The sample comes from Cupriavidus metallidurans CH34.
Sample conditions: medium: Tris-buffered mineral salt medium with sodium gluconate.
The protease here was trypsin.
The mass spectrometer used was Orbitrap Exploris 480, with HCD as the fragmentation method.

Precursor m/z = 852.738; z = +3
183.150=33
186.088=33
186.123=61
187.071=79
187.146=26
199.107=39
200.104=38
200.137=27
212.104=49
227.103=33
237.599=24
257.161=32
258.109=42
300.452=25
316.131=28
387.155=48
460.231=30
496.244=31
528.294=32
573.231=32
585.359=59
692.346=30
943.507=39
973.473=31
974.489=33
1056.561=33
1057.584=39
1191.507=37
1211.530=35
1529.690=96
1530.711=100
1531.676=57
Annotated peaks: 1529.690 = y12+; 187.071 = b2+; 258.109 = b3+; 387.155 = b4+; 573.231 = b5+; 257.161 = AGK internal
Proposed peptide: N[Deamidated]AAEWVVAGKPLQTENYAC[Carbamidomethyl]MFR
Reliability: highly likely
PTMs: deamidation on N1 and carbamidomethylation on C19
Calculated monoisotopic mass: 2555.1937 Da
Share of listed intensity explained: 25%
Bonds covered: 5 of 21
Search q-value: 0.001
Source protein: Glutamate and aspartate transporter subunit periplasmic-binding component of ABC superfamily (gltI, Q1LQI9)
Position in protein: 218-239
Organism: Cupriavidus metallidurans
Precursor neutral mass: 2555.192 Da